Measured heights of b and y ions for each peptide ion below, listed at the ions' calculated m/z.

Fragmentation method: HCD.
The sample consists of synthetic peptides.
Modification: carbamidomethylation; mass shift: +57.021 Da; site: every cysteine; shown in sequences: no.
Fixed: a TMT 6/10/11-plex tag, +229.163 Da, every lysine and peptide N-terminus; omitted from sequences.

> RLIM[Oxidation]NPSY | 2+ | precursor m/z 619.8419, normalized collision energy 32
366.17 = 100 y3; 529.30 = 96 b7^2; 437.26 = 78 b5^2
873.52 = 69 b5; 485.79 = 46 b6^2; 612.44 = 26 b3
269.11 = 22 y2; 182.08 = 19 y1; 380.24 = 19 b4^2
386.27 = 19 b1; 759.47 = 18 b4; 480.21 = 12 y4
499.36 = 10 b2; 1057.60 = 9 b7

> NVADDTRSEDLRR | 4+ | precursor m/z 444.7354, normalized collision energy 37
222.66 = 100 y3^2; 744.37 = 17 b5; 175.12 = 16 y1
666.82 = 16 b10^2; 344.21 = 13 b1; 344.86 = 11 y8^3
667.33 = 11 y11^2; 443.28 = 10 b2; 629.35 = 8 b4
388.21 = 3 y6^2; 514.32 = 3 b3; 280.17 = 2 y4^2
383.20 = 2 y9^3; 609.30 = 2 b9^2; 166.11 = 1 y2^2
501.26 = 1 b7^2; 631.81 = 1 y10^2

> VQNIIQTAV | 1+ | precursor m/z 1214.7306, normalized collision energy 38
571.34 = 100 b3; 684.42 = 59 b4; 457.30 = 40 b2
329.24 = 34 b1; 797.51 = 25 b5; 925.57 = 14 b6
1026.61 = 2 b7; 1097.65 = 1 b8

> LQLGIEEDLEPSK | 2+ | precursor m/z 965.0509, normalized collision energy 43
471.31 = 100 b2; 343.25 = 97 b1; 560.36 = 54 y3
641.42 = 49 b4; 376.28 = 32 y1; 584.40 = 24 b3
463.31 = 14 y2; 1127.61 = 14 b8; 754.50 = 9 b5
883.55 = 7 b6; 689.40 = 5 y4; 1012.59 = 4 b7
802.49 = 3 y5; 1240.70 = 1 b9

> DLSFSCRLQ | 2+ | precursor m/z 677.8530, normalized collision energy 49
345.20 = 100 b1; 545.31 = 50 b3; 147.08 = 30 y1
458.28 = 29 b2; 692.38 = 14 b4; 260.16 = 10 y2
779.41 = 7 b5; 1010.51 = 6 y8; 416.26 = 4 y3
576.29 = 3 y4; 939.44 = 3 b6; 548.28 = 2 b7^2
810.39 = 2 y6; 897.42 = 2 y7

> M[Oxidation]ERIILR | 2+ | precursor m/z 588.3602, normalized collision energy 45
175.12 = 100 y1; 514.37 = 19 y4; 799.51 = 11 y6
401.29 = 10 y3; 288.20 = 9 y2; 400.26 = 9 y6^2
335.74 = 6 y5^2; 377.21 = 1 b1

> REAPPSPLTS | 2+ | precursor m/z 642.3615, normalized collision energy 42
482.77 = 100 b7^2; 434.25 = 95 b6^2; 867.49 = 75 b6
390.73 = 59 b5^2; 539.32 = 59 b8^2; 207.10 = 49 y2
586.35 = 41 b3; 386.27 = 28 b1; 417.23 = 28 y4
515.31 = 23 b2; 698.37 = 20 y7; 589.84 = 11 b9^2
1077.63 = 11 b8; 683.40 = 10 b4; 106.05 = 5 y1

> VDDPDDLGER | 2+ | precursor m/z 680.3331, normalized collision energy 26
559.29 = 100 b3; 801.37 = 91 y7; 474.27 = 53 y4
886.40 = 46 b6; 589.29 = 24 y5; 771.37 = 20 b5
444.27 = 18 b2; 175.12 = 12 y1; 916.40 = 12 y8
1185.55 = 9 b9; 329.24 = 7 b1; 1031.43 = 6 y9
999.48 = 5 b7; 1056.50 = 3 b8; 361.18 = 2 y3

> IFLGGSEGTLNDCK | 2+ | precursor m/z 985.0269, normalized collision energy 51
343.25 = 100 b1; 490.32 = 42 b2; 536.31 = 15 y2
376.28 = 12 y1; 603.41 = 7 b3; 660.43 = 6 b4
717.45 = 4 b5; 651.33 = 3 y3; 804.48 = 2 b6
765.38 = 1 y4; 933.52 = 1 b7